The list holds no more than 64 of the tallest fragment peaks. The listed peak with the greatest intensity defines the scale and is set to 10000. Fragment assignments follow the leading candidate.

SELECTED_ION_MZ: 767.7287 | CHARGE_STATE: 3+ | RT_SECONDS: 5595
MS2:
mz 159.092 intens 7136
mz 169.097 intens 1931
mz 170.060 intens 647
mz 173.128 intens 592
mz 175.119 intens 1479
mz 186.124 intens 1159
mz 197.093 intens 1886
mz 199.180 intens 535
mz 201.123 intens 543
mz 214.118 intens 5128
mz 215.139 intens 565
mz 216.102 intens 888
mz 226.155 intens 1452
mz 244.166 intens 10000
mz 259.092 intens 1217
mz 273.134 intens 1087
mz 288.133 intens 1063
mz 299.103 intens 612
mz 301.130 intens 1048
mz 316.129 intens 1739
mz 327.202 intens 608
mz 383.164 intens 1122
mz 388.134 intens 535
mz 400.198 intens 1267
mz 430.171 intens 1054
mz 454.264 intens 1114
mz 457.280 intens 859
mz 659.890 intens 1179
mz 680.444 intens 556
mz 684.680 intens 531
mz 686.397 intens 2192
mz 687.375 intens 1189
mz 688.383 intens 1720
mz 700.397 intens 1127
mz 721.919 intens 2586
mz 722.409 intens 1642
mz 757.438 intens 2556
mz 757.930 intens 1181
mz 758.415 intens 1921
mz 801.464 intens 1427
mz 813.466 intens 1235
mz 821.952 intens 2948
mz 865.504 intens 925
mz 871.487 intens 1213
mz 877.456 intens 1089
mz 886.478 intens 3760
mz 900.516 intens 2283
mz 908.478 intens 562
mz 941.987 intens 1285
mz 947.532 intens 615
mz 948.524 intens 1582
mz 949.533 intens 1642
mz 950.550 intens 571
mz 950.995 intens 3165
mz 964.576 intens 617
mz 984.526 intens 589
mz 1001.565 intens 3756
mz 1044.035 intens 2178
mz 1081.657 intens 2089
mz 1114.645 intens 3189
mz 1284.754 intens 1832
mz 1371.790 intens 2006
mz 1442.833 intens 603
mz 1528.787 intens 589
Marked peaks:
m/z 244.166: y2+
m/z 457.280: y4+
m/z 700.397: y6+
m/z 900.516: y8+
m/z 1001.565: y9+
m/z 1114.645: y10+
m/z 1284.754: y12+
m/z 1371.790: y13+
m/z 686.397: y13++
m/z 1442.833: y14+
m/z 721.919: y14++
m/z 757.438: y15++
m/z 821.952: y16++
m/z 886.478: y17++
m/z 950.995: y18++
m/z 1044.035: y19++
m/z 214.118: b2+
m/z 400.198: b3+
m/z 226.155: y2-H2O+
m/z 984.526: y9-NH3+
m/z 877.456: y17-H2O++
m/z 941.987: y18-H2O++
m/z 197.093: b2-NH3+
m/z 186.124: a2+
m/z 173.128: int SL-CO
m/z 201.123: int SL
m/z 215.139: int LT
m/z 259.092: int EE
m/z 273.134: int NW-CO
m/z 288.133: int WE-CO
m/z 301.130: int NW
m/z 316.129: int WE
m/z 388.134: int EEE
m/z 430.171: int NWE
m/z 159.092: imm W
Best match: VNWEEEAASGLLTSLKDNVPK picked at isotope +1
Confidence in the match: 90%
Chemical formula: C101H162N26O35 | Monoisotopic mass: 2299.1696 Da | Cleavages seen: 14 of 20 | Protein: Apolipoprotein B-100 (APOB, P04114) | Position in protein: 4056-4076

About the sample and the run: The sample was sourced from Homo sapiens. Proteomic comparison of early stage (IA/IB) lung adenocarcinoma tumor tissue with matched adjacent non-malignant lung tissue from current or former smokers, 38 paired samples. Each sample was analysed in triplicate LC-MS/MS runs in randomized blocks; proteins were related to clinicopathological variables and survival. Experimental condition: material: lung tissue; clinical group: adjacent non-malignant lung tissue; method: nanoLC-MS/MS, Q Exactive Plus, data-dependent, label-free. Enzymatic digestion was performed using trypsin. Method used for fragmentation: HCD.